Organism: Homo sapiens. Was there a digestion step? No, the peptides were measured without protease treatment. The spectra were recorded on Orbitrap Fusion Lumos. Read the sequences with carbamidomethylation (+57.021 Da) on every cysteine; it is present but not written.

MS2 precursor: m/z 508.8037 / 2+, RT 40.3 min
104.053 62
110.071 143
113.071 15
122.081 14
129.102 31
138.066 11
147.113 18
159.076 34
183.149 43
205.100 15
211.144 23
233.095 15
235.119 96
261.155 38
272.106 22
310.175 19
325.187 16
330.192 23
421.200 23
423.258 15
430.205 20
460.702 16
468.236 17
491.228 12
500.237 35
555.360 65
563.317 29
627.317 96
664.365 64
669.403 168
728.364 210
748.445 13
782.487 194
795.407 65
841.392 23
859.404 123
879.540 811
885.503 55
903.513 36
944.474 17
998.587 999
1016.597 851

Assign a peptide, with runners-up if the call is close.
HPINPRVAL (99%)

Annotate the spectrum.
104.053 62 unassigned
110.071 143 imm H
113.071 15 unassigned
122.081 14 unassigned
129.102 31 unassigned
138.066 11 unassigned
147.113 18 unassigned
159.076 34 unassigned
183.149 43 unassigned
205.100 15 unassigned
211.144 23 unassigned
233.095 15 unassigned
235.119 96 b2
261.155 38 unassigned
272.106 22 unassigned
310.175 19 unassigned
325.187 16 PIN internal
330.192 23 b3-H2O
421.200 23 unassigned
423.258 15 unassigned
430.205 20 unassigned
460.702 16 unassigned
468.236 17 unassigned
491.228 12 unassigned
500.237 35 unassigned
555.360 65 y5
563.317 29 unassigned
627.317 96 unassigned
664.365 64 unassigned
669.403 168 y6
728.364 210 unassigned
748.445 13 unassigned
782.487 194 y7
795.407 65 unassigned
841.392 23 unassigned
859.404 123 unassigned
879.540 811 y8
885.503 55 b8
903.513 36 unassigned
944.474 17 unassigned
998.587 999 unassigned
1016.597 851 p
Apparently also in the isolation window: GTMTGM[Oxidation]LYK (2+, m/z 509.24): 147.113 (y1), 159.076 (b2), 310.175 (y2), 423.258 (y3), 627.317 (y5), 728.364 (y6), 859.404 (y7)